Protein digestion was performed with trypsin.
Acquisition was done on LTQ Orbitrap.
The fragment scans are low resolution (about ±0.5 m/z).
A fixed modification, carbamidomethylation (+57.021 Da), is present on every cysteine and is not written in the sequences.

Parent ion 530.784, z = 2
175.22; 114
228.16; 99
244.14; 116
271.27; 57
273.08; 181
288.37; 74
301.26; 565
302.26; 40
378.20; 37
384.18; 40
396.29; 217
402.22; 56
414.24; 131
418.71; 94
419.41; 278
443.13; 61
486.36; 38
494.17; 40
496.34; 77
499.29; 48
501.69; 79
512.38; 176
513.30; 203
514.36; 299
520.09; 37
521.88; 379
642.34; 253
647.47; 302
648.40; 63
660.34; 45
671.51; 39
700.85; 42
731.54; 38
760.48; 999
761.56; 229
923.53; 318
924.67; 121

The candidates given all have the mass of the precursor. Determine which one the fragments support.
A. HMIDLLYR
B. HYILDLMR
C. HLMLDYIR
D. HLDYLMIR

The answer is B, HYILDLMR. Tally of matched b and y ions: 3 for A, 9 for B, 3 for C and 5 for D.

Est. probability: 99%
Fragment annotation: 175.22 (y1), 273.08 (a2), 301.26 (b2), 396.29 (b3-18), 402.22 (y3-17), 414.24 (b3), 419.41 (y3), 499.29 (a4), 521.88 (precursor-18^2), 642.34 (b5), 647.47 (y5), 648.40 (y5 13C), 760.48 (y6), 761.56 (y6 13C), 923.53 (y7), 924.67 (y7 13C)